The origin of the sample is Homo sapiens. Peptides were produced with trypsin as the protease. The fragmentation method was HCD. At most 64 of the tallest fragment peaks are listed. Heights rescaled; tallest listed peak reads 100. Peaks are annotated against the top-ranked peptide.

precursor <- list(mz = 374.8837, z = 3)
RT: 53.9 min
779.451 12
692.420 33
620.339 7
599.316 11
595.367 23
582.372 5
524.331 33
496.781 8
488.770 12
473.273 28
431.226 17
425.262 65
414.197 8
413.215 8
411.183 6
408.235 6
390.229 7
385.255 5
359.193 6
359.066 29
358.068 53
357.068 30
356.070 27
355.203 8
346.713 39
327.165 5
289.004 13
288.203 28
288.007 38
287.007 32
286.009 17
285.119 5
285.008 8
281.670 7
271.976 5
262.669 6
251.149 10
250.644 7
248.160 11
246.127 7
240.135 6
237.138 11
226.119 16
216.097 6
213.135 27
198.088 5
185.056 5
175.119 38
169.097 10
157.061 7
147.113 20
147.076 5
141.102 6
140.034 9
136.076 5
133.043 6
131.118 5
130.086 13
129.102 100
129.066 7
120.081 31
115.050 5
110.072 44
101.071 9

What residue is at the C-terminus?
R = arginine.

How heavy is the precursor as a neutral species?
The m/z less the proton mass (1.00728), all multiplied by 3, is 1121.629 Da.

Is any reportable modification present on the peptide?
No modifications to list.

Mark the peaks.
- y1, 175.12
- y2, 288.20
- y3, 425.26
- y3^2+, 213.14
- y4, 524.33
- y4^2+, 262.67
- y5, 595.37
- y6, 692.42
- y6^2+, 346.71
- y7, 779.45
- y7^2+, 390.23
- b4, 431.23
- b6, 599.32
- y3-NH3, 408.24
- y9-H2O^2+, 488.77
- b2-NH3, 240.14
- b2-H2O^2+, 120.08
- b3-NH3, 327.17
- b4-H2O, 413.22
- b4-NH3, 414.20
- int PA-CO, 141.10
- int PA, 169.10
- int QS-H2O, 198.09
- int QS, 216.10
- int HL, 251.15
- imm Q, 101.07
- imm H, 110.07

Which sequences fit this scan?
1. KQSSPAVHLR | 99%

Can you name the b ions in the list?
b4 and b6.

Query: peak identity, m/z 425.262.
The ion at m/z 425.262 is y3, corresponding to the last 3 residues (HLR), charge 1+.